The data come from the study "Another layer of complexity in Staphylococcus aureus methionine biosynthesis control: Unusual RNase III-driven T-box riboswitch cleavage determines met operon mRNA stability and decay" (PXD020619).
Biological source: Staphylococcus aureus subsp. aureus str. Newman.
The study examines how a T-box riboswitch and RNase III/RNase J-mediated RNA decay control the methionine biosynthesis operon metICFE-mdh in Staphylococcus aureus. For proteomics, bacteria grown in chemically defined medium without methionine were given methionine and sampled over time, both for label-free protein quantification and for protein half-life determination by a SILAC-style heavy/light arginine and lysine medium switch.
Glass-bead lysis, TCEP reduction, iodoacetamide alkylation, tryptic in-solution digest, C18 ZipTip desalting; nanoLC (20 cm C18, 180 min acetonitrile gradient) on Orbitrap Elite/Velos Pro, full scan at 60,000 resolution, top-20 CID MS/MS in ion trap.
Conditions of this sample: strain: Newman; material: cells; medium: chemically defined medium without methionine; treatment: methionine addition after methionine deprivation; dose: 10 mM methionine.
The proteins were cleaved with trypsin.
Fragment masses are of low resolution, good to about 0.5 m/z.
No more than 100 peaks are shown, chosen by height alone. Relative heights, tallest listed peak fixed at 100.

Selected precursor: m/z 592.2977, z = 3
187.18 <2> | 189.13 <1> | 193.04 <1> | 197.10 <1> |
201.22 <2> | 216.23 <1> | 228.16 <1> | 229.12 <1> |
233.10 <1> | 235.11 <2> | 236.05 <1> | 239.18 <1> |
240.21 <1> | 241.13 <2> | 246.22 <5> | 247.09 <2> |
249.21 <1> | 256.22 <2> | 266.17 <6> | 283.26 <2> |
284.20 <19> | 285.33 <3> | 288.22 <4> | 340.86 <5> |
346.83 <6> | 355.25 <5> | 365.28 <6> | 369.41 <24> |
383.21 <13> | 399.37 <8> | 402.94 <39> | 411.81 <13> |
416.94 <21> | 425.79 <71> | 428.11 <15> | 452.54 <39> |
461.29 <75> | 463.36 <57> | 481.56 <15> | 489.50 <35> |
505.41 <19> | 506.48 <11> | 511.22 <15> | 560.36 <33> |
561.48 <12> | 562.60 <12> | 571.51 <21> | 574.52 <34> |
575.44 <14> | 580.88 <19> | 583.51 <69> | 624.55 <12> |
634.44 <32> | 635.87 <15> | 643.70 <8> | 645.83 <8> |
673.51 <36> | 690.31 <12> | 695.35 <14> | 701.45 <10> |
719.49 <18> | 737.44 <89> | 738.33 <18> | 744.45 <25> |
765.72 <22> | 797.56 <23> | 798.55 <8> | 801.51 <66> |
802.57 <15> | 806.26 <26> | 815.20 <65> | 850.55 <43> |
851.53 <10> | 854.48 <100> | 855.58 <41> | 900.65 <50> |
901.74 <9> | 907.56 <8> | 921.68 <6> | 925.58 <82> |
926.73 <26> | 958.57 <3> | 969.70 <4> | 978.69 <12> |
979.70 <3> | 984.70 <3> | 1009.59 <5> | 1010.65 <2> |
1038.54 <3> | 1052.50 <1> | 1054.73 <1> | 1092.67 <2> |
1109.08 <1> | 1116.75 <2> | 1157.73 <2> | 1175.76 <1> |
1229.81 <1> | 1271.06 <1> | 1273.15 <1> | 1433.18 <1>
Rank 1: HLTDVNGIAGYEMQVK, almost certain
Backbone bonds with an ion: 10 of 15
Organism: Staphylococcus aureus
Precursor neutral mass: 1773.871 Da
Stretches of unproven order: H1-N6
Matched peaks:
- y2, 246.22
- y4, 505.41
- y5, 634.44
- y6, 797.56
- y6++, 399.37
- y7, 854.48
- y8, 925.58
- y8++, 463.36
- y9, 1038.54
- b6++, 340.86
- b7, 737.44
- b7++, 369.41
- b8, 850.55
- b8++, 425.79
- b9, 921.68
- b9++, 461.29
- b10, 978.69
- b11++, 571.51
- b12++, 635.87
- b13++, 701.45
- b14++, 765.72
- b15++, 815.20
- y8-H2O, 907.56
- y12-H2O++, 645.83
- b7-H2O, 719.49
- b8-H2O++, 416.94
- b9-H2O++, 452.54
- b7 isotope, 738.33
- y6 isotope, 798.55
- b8 isotope, 851.53
- y7 isotope, 855.58
- y8 isotope, 926.73
- b10 isotope, 979.70